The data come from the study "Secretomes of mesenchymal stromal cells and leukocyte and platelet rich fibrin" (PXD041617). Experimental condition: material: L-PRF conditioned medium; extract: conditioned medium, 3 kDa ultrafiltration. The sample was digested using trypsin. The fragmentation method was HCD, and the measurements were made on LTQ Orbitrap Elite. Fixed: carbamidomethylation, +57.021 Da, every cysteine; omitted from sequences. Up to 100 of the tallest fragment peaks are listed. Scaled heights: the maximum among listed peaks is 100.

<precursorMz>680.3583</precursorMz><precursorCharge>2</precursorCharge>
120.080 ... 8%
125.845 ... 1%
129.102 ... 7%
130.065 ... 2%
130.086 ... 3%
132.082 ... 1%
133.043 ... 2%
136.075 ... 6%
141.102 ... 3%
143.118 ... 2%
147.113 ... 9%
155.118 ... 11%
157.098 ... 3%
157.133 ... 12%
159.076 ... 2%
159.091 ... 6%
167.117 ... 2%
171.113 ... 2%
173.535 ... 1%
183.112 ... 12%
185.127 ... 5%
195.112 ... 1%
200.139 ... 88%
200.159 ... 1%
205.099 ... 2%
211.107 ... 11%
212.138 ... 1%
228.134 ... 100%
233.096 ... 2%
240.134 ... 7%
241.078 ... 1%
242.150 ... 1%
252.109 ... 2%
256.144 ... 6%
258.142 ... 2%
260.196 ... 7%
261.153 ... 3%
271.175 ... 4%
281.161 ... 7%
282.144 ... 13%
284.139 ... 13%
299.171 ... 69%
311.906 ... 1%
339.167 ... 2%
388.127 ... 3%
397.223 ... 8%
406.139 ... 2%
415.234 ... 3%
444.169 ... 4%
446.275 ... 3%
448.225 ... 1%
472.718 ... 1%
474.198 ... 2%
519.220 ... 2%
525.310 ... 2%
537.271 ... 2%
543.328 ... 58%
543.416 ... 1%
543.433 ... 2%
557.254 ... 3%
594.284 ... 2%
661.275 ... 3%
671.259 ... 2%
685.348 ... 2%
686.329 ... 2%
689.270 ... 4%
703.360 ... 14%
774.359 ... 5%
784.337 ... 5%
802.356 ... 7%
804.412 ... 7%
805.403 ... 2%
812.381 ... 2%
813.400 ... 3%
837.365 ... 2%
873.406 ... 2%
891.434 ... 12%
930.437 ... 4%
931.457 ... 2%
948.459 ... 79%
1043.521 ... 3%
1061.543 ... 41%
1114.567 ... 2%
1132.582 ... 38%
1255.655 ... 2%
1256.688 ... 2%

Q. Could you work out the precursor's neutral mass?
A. Result 1358.702 Da; calc: (m/z − 1.00728) × 2.

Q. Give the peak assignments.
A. 129.102 is y1-H2O; 130.086 is y1-NH3; 133.043 is imm. C(cam); 143.118 is internal-IG-CO; 147.113 is y1; 157.133 is internal-LA-CO; 159.091 is imm. W; 171.113 is internal-IG; 185.127 is internal-LA; 200.139 is a2; 211.107 is b2-NH3; 228.134 is b2; 240.134 is internal-IGS-H2O; 242.150 is internal-AIG; 256.144 is internal-PW-CO; 258.142 is internal-IGS; 260.196 is y2; 271.175 is a3; 281.161 is b3-H2O; 282.144 is b3-NH3; 284.139 is internal-PW; 299.171 is b3; 397.223 is internal-PWL; 406.139 is internal-GSTC; 444.169 is internal-CPW; 446.275 is y3; 543.328 is y4; 557.254 is internal-CPWL; 686.329 is y5-NH3; 703.360 is y5; 804.412 is y6; 891.434 is y7; 948.459 is y8; 1061.543 is y9; 1114.567 is y10-H2O; 1132.582 is y10

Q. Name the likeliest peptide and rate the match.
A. {"NLAIGSTCPWLK": "99%"}

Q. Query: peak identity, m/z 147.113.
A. Peak m/z 147.113 -> y1: the last residue (K), charge 1+.

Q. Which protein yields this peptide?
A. Protein AMBP (AMBP, P02760), residues 46 to 57.